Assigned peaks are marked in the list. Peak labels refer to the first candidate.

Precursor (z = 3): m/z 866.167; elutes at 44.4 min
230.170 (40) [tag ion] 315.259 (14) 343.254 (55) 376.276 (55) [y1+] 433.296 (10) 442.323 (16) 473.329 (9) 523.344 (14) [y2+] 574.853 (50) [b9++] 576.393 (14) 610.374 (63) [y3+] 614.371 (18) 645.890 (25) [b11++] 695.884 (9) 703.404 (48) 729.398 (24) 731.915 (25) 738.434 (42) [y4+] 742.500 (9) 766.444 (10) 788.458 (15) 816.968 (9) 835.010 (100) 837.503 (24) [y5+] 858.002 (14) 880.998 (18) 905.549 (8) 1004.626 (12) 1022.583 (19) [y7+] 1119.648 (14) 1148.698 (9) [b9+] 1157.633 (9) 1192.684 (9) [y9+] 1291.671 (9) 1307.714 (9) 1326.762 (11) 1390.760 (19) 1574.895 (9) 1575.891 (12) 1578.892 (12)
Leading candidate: [TMT6plex]-PRPGVLLADAANGIGQVQSFK[TMT6plex] - 90%
PTMs: a TMT 6/10/11-plex tag on the N-terminus and a TMT 6/10/11-plex tag on K21; Monoisotopic mass: 2595.4903 Da; Matched intensity: 39%; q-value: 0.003; Protein match: Ldh family oxidoreductase (DQK91_15650, A0A6P1ZEJ5); Species: Oceanidesulfovibrio marinus; Neutral mass: 2595.479 Da; Order not shown by the fragments: P1-D9, G13-I14, G15-Q16

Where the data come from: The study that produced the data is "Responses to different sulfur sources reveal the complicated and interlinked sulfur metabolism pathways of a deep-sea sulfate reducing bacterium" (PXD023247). Sample origin: Oceanidesulfovibrio marinus. Proteolysis: trypsin. Peptides were fragmented with HCD and the spectra were recorded on Q Exactive Plus.